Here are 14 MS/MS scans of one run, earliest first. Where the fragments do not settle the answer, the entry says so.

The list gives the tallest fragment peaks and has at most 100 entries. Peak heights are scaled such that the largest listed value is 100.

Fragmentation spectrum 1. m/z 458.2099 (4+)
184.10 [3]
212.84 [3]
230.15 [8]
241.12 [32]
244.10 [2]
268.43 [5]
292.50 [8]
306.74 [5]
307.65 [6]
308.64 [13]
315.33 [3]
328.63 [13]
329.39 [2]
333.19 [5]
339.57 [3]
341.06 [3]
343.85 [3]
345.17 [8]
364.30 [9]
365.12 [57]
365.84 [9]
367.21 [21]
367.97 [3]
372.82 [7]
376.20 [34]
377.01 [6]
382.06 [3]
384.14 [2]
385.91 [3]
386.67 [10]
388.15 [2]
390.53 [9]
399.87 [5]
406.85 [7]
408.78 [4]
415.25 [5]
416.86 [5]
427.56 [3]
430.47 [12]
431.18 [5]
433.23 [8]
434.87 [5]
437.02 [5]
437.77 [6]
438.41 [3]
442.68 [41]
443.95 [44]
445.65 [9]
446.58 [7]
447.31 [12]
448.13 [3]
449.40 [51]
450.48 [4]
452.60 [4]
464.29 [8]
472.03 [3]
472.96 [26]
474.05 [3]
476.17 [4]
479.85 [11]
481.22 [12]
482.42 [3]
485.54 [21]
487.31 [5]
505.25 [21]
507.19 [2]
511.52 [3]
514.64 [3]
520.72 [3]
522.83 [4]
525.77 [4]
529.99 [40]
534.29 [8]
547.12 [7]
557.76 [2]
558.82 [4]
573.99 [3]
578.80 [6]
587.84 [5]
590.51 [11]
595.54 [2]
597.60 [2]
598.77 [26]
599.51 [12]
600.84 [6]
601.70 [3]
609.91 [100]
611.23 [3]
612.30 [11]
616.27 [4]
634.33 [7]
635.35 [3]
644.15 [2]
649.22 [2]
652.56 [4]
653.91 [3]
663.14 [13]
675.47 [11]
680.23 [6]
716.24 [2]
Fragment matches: 376.20 = y1 +K[TMT6plex]; 505.25 = y2 +E; 634.33 = y3 +E; 443.95 = y5++ +TE[Cation:Na]; 529.99 = y7++ +GD; 609.91 = y8++ +C[Carbamidomethyl]; 675.47 = y9++ +M; 367.21 = b1 +[TMT6plex]-H; 481.22 = b2 +N; 241.12 = b2++; 612.30 = b3 +M; 386.67 = b4++ +C[Carbamidomethyl]; 472.96 = b6++ +GD; 598.77 = b8++ +TE[Cation:Na]; 663.14 = b9++ +E; 377.01 = y1 iso1; 635.35 = y3 iso1
ID: [TMT6plex]-HNMC[Carbamidomethyl]GDTEEEK[TMT6plex] + a sodium ion in place of a proton (+21.982 Da) (site open) (highly likely, 90%)
Source protein: Glutathione S-transferase Mu 5 (Gstm5, P48774) | Location: 87-97 | Taxon: Mus musculus | Measured neutral mass: 1828.810 Da

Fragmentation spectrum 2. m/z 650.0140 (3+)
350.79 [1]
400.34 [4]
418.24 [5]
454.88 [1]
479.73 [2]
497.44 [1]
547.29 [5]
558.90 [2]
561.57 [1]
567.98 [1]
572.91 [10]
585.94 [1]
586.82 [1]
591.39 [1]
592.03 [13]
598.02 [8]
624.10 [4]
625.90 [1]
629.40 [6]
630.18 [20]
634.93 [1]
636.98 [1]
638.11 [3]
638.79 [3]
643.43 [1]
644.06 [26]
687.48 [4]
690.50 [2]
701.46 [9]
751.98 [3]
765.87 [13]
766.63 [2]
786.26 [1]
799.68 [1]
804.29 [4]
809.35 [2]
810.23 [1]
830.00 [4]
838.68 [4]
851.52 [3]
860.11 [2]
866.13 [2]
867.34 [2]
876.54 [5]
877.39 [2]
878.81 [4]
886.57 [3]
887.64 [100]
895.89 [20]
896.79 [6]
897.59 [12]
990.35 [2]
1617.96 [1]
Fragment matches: no ion series assigned
ID: no reliable match
Measured neutral mass: 1947.020 Da

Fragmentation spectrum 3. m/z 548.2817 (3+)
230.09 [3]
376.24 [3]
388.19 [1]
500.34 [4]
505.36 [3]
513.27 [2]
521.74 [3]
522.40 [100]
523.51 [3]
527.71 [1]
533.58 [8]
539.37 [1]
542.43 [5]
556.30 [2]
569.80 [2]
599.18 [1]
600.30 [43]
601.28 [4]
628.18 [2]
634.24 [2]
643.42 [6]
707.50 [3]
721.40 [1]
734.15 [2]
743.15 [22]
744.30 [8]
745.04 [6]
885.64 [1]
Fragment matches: 376.24 = y1 +K[TMT6plex]; 505.36 = y2 +E; 743.15 = y4 +SE[Cation:Na]; 522.40 = y8++; 388.19 = b2 +[TMT6plex]-GT; 600.30 = b4 +PD; 569.80 = b10++; 513.27 = y8-H2O++; 542.43 = precursor-H2O+++; 601.28 = b4 iso1; 744.30 = y4 iso1
ID: [TMT6plex]-GTPDTGAASEEK[TMT6plex] with a sodium ion in place of a proton (+21.982 Da); the site is not settled (highly likely, 90%)
Source protein: Eukaryotic translation initiation factor 5B (Eif5b, Q05D44) | Location: 286-297 | Taxon: Mus musculus | Measured neutral mass: 1641.823 Da

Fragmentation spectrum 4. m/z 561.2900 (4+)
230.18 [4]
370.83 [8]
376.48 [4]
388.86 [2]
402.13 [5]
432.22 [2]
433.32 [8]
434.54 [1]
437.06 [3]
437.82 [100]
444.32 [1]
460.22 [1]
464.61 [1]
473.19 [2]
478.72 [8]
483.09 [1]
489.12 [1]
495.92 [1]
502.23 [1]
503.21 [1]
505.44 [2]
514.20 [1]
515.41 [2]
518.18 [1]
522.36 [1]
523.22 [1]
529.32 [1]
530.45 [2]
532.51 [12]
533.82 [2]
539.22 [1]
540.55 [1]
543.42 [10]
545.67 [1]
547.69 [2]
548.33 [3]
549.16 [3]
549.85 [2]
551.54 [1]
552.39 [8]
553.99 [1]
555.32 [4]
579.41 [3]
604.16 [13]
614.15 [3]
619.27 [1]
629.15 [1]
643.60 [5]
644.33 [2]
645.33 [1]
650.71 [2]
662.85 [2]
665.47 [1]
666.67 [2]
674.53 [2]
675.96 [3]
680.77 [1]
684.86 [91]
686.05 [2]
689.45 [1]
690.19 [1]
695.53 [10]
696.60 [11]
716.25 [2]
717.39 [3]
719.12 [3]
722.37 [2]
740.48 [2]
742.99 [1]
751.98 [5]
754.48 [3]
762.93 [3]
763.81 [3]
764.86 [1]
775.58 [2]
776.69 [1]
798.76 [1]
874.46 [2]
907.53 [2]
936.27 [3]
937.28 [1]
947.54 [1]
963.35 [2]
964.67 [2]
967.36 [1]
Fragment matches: no ion series assigned
ID: unassigned
Measured neutral mass: 2241.131 Da

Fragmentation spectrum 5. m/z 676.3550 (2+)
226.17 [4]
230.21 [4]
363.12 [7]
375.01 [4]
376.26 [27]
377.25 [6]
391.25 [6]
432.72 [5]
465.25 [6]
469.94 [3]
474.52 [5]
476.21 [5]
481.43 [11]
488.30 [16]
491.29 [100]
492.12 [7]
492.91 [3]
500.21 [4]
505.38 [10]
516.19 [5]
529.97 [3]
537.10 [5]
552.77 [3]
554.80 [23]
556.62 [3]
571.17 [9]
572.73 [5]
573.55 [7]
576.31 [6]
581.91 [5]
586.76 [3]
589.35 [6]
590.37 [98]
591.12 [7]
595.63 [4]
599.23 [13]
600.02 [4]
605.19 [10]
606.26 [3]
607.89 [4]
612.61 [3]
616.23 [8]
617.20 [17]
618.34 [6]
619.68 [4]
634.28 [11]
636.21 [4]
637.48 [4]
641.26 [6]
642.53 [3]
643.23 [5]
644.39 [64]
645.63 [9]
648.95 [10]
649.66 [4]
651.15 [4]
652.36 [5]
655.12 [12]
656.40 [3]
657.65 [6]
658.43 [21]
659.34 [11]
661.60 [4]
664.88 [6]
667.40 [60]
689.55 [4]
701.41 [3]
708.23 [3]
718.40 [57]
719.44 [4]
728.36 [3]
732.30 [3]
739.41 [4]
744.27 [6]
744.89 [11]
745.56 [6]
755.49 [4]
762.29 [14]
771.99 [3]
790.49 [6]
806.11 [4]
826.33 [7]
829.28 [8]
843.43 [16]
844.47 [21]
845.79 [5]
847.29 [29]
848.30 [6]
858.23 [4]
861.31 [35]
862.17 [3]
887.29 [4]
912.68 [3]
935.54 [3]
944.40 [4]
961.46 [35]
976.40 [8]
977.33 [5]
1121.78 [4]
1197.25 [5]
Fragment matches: 376.26 = y1 +K[TMT6plex]; 491.29 = y2 +D; 590.37 = y3 +V; 718.40 = y4 +Q; 961.46 = y6 +NE; 481.43 = y6++; 554.80 = y7++ +F; 391.25 = b4; 634.28 = b6 +NE; 762.29 = b7 +Q; 861.31 = b8 +V; 976.40 = b9 +D; 701.41 = y4-NH3; 226.17 = b3-H2O; 616.23 = b6-H2O; 617.20 = b6-NH3; 744.27 = b7-H2O; 843.43 = b8-H2O; 363.12 = a4; 667.40 = precursor-H2O++; 377.25 = y1 iso1; 492.12 = y2 iso1; 618.34 = b6-NH3 iso1; 719.44 = y4 iso1; 862.17 = b8 iso1; 977.33 = b9 iso1
ID: ATAFNEQVDK[TMT6plex] (almost certain, 99%)
Elemental formula: C56[13C]4H95N14[15N]O20 | Measured neutral mass: 1350.695 Da

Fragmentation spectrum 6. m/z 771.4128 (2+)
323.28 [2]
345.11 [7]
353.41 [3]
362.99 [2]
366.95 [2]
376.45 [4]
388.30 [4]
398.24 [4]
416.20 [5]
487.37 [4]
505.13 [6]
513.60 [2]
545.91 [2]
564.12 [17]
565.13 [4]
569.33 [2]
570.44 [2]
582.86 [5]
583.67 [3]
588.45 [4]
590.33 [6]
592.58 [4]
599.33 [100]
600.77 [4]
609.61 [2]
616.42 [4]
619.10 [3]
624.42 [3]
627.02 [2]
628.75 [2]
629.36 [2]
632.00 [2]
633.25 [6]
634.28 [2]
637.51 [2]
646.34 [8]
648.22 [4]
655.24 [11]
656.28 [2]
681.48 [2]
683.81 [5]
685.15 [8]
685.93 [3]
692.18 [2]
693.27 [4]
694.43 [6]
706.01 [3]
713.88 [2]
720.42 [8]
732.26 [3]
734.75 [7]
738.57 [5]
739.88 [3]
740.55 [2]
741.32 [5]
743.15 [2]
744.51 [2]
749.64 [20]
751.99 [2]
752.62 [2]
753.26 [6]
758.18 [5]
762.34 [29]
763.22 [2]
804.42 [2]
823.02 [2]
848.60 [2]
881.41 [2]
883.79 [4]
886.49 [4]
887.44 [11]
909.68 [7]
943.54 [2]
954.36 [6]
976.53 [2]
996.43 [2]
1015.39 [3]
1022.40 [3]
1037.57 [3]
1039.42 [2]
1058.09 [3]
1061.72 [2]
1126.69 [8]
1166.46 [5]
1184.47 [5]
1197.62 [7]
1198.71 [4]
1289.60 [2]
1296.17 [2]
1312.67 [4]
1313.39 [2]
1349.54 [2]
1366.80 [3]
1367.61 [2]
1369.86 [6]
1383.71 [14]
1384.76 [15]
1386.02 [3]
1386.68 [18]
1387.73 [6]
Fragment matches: 505.13 = y2 +EK[TMT6plex]; 633.25 = y3 +Q; 954.36 = y6 +AVE[Cation:Na]; 564.12 = y8++ +AT; 1197.62 = y9 +A; 599.33 = y9++; 345.11 = b1 +[TMT6plex]-D; 416.20 = b2 +A; 1166.46 = b9; 398.24 = b2-H2O; 388.30 = a2; 762.34 = precursor-H2O++; 634.28 = y3 iso1; 1198.71 = y9 iso1
ID: [TMT6plex]-DAATAVEQEK[TMT6plex] with a sodium ion in place of a proton (+21.982 Da); the site is not settled (highly likely, 90%)
Source protein: BAG family molecular chaperone regulator 2 (Bag2, Q91YN9) | Location: 44-53 | Taxon: Mus musculus | Measured neutral mass: 1540.811 Da

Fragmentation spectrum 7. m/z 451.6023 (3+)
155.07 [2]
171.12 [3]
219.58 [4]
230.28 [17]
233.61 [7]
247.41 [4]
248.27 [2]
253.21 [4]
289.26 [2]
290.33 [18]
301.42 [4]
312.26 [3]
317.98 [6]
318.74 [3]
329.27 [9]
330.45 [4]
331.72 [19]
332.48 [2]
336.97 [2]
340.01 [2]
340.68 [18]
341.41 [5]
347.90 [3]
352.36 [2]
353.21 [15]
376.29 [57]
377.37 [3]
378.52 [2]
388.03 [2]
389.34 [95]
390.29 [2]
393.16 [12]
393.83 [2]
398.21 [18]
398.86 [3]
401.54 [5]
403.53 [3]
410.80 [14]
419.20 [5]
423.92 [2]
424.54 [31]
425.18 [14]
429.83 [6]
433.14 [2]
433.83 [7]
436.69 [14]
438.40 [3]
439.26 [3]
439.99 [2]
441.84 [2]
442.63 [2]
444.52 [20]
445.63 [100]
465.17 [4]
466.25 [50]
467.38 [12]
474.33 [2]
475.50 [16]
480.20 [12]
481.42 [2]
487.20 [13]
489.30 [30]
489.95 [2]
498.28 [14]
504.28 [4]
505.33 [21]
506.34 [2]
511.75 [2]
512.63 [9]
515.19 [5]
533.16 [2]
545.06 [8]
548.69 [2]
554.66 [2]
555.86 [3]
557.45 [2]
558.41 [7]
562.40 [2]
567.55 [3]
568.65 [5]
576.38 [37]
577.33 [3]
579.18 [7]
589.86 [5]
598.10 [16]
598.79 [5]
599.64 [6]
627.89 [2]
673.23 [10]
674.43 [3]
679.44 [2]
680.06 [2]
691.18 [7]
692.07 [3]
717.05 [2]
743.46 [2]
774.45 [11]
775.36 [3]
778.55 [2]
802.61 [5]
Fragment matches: 376.29 = y1 +K[TMT6plex]; 505.33 = y2 +E; 576.38 = y3 +A; 774.45 = y5 +T[Dehydrated]D; 444.52 = y6++ +L; 512.63 = y7++ +H; 329.27 = b1 +[TMT6plex]-V; 466.25 = b2 +H; 290.33 = b3++ +L; 331.72 = b4++ +T[Dehydrated]; 389.34 = b5++ +D; 424.54 = b6++ +A; 489.30 = b7++ +E; 445.63 = precursor-H2O+++; 377.37 = y1 iso1; 467.38 = b2 iso1; 506.34 = y2 iso1; 577.33 = y3 iso1; 775.36 = y5 iso1
ID: [TMT6plex]-VHLT[Dehydrated]DAEK[TMT6plex] (about even, 60%) or [TMT6plex]-VHLTD[Dehydrated]AEK[TMT6plex] (less likely, 25%)
Measured neutral mass: 1351.785 Da

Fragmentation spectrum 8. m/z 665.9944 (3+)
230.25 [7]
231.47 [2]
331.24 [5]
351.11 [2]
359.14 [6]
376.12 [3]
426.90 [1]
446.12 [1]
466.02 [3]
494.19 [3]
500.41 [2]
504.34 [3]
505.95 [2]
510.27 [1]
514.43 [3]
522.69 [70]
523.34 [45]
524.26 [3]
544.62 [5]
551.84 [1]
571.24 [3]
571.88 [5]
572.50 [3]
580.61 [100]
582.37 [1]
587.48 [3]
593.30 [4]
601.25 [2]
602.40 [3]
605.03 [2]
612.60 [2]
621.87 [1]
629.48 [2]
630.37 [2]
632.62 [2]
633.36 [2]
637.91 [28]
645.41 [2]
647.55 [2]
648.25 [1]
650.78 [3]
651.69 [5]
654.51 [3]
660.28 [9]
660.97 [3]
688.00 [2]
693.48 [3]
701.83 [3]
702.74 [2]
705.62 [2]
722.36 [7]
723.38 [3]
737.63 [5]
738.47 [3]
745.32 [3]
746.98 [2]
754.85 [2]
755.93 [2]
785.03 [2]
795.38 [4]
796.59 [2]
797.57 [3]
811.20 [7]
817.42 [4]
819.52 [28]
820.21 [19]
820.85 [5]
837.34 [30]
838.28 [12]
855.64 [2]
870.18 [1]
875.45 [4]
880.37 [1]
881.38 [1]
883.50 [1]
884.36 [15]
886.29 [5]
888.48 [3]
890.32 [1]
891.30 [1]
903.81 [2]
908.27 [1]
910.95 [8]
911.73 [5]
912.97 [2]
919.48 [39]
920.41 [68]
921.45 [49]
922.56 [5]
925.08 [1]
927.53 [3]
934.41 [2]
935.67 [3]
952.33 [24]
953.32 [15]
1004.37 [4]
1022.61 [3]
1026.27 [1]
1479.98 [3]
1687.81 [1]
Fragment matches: 376.12 = y1 +K[TMT6plex]; 795.38 = y4 +YQQ; 1022.61 = y6 +NI; 580.61 = y7++ +D[Cation:Na]; 637.91 = y8++ +D; 819.52 = y11++ +YAE; 593.30 = b3 +[TMT6plex]-EYA; 722.36 = b4 +E; 837.34 = b5 +D; 544.62 = b7++ +D[Cation:Na]N; 331.24 = a1; 494.19 = a2; 660.28 = precursor-H2O+++; 723.38 = b4 iso1; 838.28 = b5 iso1
ID: [TMT6plex]-EYAEDDNIYQQK[TMT6plex], carrying a sodium ion in place of a proton (+21.982 Da) at an undetermined site (highly likely, 90%)
Measured neutral mass: 1994.961 Da

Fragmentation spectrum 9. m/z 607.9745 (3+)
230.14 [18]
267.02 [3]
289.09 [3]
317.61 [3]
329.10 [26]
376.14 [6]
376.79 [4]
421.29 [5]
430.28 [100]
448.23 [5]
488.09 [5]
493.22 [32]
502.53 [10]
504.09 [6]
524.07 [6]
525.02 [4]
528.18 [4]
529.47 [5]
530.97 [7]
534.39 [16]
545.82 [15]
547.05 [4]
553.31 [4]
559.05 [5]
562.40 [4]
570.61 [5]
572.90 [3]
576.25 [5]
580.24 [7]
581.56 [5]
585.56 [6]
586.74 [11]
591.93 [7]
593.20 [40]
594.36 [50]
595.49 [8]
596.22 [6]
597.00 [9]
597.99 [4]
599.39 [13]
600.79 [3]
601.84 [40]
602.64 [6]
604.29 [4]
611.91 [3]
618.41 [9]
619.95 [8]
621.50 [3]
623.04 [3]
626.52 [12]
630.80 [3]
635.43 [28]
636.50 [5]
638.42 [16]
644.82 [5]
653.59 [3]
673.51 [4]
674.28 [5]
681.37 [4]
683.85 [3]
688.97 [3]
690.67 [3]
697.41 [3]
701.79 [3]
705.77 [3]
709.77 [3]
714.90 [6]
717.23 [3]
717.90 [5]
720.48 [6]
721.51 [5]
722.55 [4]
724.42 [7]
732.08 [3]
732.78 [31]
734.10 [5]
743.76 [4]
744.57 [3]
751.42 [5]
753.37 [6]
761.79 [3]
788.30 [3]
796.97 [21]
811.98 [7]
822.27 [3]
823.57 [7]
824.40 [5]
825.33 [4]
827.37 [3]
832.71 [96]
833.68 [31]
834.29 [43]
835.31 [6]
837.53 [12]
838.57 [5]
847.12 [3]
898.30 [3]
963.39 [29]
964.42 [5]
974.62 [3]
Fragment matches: 534.39 = y3 +TGK[TMT6plex]; 635.43 = y4 +T; 837.53 = y6 +SD; 638.42 = y10++; 448.23 = b2 +[TMT6plex]-SM; 618.41 = b4 +VA; 493.22 = b7++ +VMD[Cation:Na]; 594.36 = b9++ +SD; 430.28 = b2-H2O; 636.50 = y4 iso1; 838.57 = y6 iso1
ID: [TMT6plex]-SMVAVMDSDTTGK[TMT6plex] with a sodium ion in place of a proton (+21.982 Da) (unlocalised) (highly likely, 90%)
Measured neutral mass: 1820.902 Da

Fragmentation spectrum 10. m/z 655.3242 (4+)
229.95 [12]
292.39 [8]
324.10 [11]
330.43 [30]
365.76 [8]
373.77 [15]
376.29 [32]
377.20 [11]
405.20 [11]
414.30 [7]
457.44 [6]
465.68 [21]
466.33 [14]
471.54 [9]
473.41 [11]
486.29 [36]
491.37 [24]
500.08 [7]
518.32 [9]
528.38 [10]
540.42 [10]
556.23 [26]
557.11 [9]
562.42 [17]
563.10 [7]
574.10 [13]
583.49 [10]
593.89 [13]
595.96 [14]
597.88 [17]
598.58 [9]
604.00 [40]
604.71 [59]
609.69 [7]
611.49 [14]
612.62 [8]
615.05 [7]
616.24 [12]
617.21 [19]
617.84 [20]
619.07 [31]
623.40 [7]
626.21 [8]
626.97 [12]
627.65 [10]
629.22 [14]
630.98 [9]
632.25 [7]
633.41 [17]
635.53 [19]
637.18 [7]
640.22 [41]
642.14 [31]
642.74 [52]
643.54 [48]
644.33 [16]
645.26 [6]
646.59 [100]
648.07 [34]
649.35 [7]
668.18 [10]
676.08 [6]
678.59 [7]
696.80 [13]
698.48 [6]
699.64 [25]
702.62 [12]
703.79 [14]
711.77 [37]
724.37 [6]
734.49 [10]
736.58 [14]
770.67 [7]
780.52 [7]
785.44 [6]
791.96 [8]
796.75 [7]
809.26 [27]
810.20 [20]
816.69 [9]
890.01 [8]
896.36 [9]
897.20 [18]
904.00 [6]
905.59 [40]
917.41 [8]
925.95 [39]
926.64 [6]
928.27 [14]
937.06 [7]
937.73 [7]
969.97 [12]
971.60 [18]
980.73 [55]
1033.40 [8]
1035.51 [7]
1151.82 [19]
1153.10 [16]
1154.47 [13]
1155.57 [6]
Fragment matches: 376.29 = y1 +K[TMT6plex]; 491.37 = y2 +D; 562.42 = y3 +A; 373.77 = y5++ +SP; 528.38 = y8++ +E[Cation:Na]GT; 642.74 = y11++ +GDG; 699.64 = y12++ +I; 905.59 = y15++ +PEW; 969.97 = y16++ +E; 486.29 = b2 +[TMT6plex]-QQ; 583.49 = b3 +P; 809.26 = b5 +PE; 1035.51 = b7 +PE; 937.06 = b15++; 980.73 = b16++ +S; 971.60 = b16-H2O++; 330.43 = y4++ or a1; 377.20 = y1 iso1
ID: [TMT6plex]-QQPPEPEWIGDGEGTSPADK[TMT6plex] plus a sodium ion in place of a proton (+21.982 Da), site not determined (highly likely, 90%)
Source protein: ATP-binding cassette sub-family F member 1 (Abcf1, Q6P542) | Location: 7-26 | Taxon: Mus musculus | Measured neutral mass: 2617.268 Da

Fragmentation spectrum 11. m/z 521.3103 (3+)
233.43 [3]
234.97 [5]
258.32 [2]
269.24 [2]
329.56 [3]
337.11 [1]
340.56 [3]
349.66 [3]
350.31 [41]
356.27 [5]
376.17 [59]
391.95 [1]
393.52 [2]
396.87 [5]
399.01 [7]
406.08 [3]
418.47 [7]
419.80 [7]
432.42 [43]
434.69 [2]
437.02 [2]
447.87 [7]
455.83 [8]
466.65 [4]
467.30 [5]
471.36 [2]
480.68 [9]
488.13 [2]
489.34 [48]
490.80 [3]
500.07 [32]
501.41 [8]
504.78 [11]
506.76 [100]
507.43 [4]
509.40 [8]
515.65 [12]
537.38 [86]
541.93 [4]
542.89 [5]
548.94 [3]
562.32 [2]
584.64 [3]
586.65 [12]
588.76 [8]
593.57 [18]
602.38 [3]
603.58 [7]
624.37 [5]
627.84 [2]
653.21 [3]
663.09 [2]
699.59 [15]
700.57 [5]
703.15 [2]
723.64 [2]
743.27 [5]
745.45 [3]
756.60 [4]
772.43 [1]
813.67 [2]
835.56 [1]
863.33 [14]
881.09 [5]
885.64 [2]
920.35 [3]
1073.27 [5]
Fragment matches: 376.17 = y1 +K[TMT6plex]; 489.34 = y2 +L; 602.38 = y3 +L; 699.59 = y4 +P; 350.31 = y4++; 756.60 = y5 +G; 455.83 = y7++ +AT[Dehydrated]; 863.33 = b6; 432.42 = b6++; 480.68 = b7++ +P; 593.57 = b9++ +LL; 537.38 = y8++ or b8++; 515.65 = precursor-H2O+++; 700.57 = y4 iso1
ID: [TMT6plex]-MQYAT[Dehydrated]GPLLK[TMT6plex] (highly likely, 85%) or something else (less likely, 15%)
Elemental formula: C67[13C]8H122N14[15N]2O17S | Measured neutral mass: 1560.909 Da

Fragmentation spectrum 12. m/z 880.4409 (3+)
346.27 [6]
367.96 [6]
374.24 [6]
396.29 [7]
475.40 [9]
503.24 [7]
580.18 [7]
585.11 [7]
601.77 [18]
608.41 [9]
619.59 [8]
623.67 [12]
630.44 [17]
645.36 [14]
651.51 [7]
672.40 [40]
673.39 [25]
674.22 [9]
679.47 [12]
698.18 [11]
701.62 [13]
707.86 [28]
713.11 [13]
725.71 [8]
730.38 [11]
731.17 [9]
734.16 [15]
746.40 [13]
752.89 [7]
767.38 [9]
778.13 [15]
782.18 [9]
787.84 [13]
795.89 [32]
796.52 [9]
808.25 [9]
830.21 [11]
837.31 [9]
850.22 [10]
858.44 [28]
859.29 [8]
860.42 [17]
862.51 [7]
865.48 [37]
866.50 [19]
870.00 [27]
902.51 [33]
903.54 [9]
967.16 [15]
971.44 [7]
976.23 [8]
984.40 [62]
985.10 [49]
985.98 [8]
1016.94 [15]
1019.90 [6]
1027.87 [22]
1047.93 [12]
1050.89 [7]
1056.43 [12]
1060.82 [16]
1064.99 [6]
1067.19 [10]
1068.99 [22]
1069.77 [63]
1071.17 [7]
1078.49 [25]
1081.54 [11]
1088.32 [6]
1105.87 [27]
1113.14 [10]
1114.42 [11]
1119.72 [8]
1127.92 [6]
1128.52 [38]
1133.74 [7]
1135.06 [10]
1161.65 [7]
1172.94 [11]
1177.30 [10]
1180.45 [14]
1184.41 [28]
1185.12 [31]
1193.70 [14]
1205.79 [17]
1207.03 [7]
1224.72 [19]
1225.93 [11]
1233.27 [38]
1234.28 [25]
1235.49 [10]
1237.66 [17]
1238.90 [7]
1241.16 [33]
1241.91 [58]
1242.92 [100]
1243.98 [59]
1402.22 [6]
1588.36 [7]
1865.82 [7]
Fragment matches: 672.40 = y6; 730.38 = y13++; 787.84 = y14++ +N; 837.31 = y15++ +V; 902.51 = y16++ +M; 1068.99 = y19++ +GLY; 713.11 = y19+++; 1133.74 = y20++ +E; 1177.30 = y21++ +S; 374.24 = b2 +[TMT6plex]-GS; 503.24 = b3 +E; 1180.45 = b9; 1237.66 = b10 +G; 858.44 = b14++; 1027.87 = b17++ +TE[Cation:Na]S; 1078.49 = b18++ +T; 1128.52 = b19++ +V; 1184.41 = b20++ +L; 1233.27 = b21++ +P; 346.27 = a2; 984.40 = b16++ or y17++
ID: [TMT6plex]-GSEGLYMVNGPPHFTESTVLPR with a sodium ion in place of a proton (+21.982 Da) (unlocalised) (highly likely, 90%)
Source protein: Eukaryotic translation initiation factor 2A (Eif2a, Q8BJW6) | Location: 12-33 | Taxon: Mus musculus | Measured neutral mass: 2638.301 Da

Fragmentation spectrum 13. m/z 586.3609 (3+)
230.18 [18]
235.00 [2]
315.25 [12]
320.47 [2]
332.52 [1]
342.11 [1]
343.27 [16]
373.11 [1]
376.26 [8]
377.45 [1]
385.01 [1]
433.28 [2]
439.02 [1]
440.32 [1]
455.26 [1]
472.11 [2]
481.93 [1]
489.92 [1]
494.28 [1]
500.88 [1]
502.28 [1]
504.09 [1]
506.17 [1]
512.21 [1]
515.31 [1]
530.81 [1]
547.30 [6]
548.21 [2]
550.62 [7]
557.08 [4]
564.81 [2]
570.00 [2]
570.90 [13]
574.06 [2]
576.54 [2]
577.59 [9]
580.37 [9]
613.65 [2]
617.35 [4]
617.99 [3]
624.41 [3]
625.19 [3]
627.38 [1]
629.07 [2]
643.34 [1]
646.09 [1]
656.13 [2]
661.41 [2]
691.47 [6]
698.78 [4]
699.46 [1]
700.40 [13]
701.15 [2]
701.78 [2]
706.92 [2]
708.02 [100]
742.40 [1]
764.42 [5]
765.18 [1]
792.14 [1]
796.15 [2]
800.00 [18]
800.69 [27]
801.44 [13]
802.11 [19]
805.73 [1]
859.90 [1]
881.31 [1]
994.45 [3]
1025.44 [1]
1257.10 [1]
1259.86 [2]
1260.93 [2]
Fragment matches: 376.26 = y1 +K[TMT6plex]; 617.35 = y3 +IQ; 994.45 = y6 +LLE[Cation:Na]; 547.30 = y7++ +V; 708.02 = y10++ +PHS; 343.27 = b1 +[TMT6plex]-L; 577.59 = b3 +PH; 570.90 = b8++; 691.47 = b10++ +IQ; 315.25 = a1; 580.37 = precursor-H2O+++; 377.45 = y1 iso1
ID: [TMT6plex]-LPHSVLLEIQK[TMT6plex] plus a sodium ion in place of a proton (+21.982 Da), site not determined (highly likely, 90%)
Measured neutral mass: 1756.061 Da

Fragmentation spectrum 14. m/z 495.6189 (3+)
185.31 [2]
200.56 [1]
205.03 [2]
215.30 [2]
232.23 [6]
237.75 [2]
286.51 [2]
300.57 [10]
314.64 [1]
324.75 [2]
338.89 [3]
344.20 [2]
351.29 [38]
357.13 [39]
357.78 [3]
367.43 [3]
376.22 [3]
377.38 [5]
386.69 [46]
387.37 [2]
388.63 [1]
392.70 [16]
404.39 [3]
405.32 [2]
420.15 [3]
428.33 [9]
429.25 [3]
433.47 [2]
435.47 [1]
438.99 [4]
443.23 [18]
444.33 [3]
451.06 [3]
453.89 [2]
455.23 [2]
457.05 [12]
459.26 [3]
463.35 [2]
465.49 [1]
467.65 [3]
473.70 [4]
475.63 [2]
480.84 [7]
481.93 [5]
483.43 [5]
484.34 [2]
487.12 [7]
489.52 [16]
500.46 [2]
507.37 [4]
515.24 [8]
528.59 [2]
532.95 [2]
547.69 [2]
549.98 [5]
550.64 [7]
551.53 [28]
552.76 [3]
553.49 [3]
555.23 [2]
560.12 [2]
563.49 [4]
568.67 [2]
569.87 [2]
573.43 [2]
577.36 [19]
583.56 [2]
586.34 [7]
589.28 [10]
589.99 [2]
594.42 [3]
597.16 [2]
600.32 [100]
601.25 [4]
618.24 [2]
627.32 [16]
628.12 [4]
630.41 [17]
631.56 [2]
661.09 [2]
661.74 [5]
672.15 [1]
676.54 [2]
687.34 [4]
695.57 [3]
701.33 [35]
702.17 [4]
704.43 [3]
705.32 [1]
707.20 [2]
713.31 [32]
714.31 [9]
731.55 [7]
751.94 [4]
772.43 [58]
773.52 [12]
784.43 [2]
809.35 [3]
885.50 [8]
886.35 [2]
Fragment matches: 487.12 = y5; 600.32 = y6 +L; 300.57 = y6++; 713.31 = y7 +L; 357.13 = y7++; 392.70 = y8++ +A; 428.33 = y9++ +A; 457.05 = y10++ +G; 573.43 = b3 +[TMT6plex]-FPV; 630.41 = b4 +G; 701.33 = b5 +A; 351.29 = b5++; 772.43 = b6 +A; 386.69 = b6++; 885.50 = b7 +L; 443.23 = b7++; 627.32 = b11++; 489.52 = precursor-H2O+++; 601.25 = y6 iso1; 631.56 = b4 iso1; 702.17 = b5 iso1; 714.31 = y7 iso1; 773.52 = b6 iso1; 886.35 = b7 iso1
ID: [TMT6plex]-FPVGAALLT[Dehydrated]GDGR (more likely than not, 80%) or [TMT6plex]-FPVGAALLTGD[Dehydrated]GR (less likely, 5%)
Source protein: Cytidine deaminase (Cda, P56389) | Location: 36-48 | Taxon: Mus musculus | Measured neutral mass: 1483.835 Da

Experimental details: Species in the dataset: Homo sapiens and Mus musculus. Experimental condition: material: sorted blood reticulocytes; method: TMT multiplexed, SPS-MS3 with FAIMS; fraction: BPRP fraction 05. enzyme=trypsin. MS2 fragmentation method: CID. The fragment scans are low resolution (about ±0.5 m/z).